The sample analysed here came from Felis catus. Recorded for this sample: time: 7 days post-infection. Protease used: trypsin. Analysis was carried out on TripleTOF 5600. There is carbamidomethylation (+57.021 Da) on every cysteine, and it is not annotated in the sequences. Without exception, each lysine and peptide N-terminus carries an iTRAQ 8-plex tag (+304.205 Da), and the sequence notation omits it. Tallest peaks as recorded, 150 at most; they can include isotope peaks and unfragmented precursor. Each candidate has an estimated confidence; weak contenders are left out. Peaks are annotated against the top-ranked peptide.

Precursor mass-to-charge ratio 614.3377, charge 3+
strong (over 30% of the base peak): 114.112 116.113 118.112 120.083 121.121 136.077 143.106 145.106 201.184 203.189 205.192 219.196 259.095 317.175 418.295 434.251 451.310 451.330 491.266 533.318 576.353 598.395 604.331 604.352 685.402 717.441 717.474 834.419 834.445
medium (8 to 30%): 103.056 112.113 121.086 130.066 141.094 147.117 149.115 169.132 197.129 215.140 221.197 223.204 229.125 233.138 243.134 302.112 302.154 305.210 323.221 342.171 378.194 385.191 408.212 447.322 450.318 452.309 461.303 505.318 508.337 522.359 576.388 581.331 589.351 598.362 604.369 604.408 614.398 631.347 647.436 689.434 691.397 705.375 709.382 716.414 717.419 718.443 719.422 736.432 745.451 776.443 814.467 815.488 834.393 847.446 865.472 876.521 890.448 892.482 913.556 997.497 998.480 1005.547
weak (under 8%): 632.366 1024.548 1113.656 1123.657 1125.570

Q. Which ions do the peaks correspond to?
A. 451.31 y1, 598.40 y2, 745.45 y3, 434.25 b1, 533.32 b2, 834.42 b4, 997.50 b5, 505.32 a2, 691.40 a3, 136.08 imm Y, 305.21 whole tag, 114.11 tag reporter, 116.11 tag reporter, 118.11 tag reporter, 121.12 tag reporter, 452.31 y1 M+1

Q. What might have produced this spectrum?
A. EVWDYVFFK
Conf.: very high

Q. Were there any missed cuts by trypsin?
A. There are none.

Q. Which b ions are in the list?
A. b1, b2, b4 and b5.

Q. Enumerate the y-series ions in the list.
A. y1, y2 and y3.

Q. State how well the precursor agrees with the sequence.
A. Calc. m/z 614.3413, error -5.9 ppm.